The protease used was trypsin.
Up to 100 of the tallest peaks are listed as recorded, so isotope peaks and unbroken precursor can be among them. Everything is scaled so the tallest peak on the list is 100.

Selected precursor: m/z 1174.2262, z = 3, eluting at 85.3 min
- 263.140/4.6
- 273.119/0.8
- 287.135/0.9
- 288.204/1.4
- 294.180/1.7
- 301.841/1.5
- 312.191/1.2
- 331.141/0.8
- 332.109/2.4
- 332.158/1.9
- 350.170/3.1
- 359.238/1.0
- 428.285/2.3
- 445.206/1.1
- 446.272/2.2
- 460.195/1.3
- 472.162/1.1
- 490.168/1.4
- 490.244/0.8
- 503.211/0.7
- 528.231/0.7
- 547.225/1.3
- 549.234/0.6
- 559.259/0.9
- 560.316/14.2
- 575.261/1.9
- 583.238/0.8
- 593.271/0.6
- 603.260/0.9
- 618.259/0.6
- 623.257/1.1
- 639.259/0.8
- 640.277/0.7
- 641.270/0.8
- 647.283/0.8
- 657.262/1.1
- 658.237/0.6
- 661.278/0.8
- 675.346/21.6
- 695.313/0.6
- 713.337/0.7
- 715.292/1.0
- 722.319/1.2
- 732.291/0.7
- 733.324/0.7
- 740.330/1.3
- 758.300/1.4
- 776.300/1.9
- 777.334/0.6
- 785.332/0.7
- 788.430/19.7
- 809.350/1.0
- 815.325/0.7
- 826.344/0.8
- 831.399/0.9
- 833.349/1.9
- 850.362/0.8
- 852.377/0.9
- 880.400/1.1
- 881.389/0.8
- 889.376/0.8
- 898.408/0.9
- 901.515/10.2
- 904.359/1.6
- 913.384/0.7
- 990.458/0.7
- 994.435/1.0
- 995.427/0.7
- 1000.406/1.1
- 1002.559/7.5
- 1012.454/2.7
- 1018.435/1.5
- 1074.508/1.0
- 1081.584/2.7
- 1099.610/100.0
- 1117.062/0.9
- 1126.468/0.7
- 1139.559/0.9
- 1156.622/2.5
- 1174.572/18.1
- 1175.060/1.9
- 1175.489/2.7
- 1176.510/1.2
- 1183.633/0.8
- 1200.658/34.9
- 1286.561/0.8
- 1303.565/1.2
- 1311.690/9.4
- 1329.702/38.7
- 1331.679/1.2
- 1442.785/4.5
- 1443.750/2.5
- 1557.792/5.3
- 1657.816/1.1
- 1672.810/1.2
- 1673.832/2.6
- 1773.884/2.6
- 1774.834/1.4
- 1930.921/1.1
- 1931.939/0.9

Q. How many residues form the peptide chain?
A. 32 amino acid residues.

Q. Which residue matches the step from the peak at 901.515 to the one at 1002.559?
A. The separation is 101.044, consistent with threonine (T) at residue mass 101.048.

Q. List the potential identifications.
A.
1. VYSWGFSANYQTGQGTTDDIETPTLIDNSAIR | 99%

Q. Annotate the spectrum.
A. y2 288.20 | y3 359.24 | y4 446.27 | y5 560.32 | y6 675.35 | y7 788.43 | y8 901.52 | y9 1002.56 | y10 1099.61 | y11 1200.66 | y12 1329.70 | y13 1442.79 | y14 1557.79 | y15 1672.81 | y16 1773.88 | b2 263.14 | b3 350.17 | b5 593.27 | b6 740.33 | b8 898.41 | b9 1012.45 | b11 1303.57 | y10-H2O 1081.58 | y11-NH3 1183.63 | y12-H2O 1311.69 | b3-H2O 332.16 | b5-H2O 575.26 | b6-H2O 722.32 | b7-H2O 809.35 | b8-H2O 880.40 | b9-H2O 994.44 | b11-NH3 1286.56 | SAN internal 273.12 | QTG internal 287.14 | PTL-H2O internal 294.18 | PTL internal 312.19 | SWG internal 331.14 | TDD internal 332.11

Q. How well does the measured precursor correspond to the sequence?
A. +3.9 ppm, based on a calculated m/z of 1174.2216.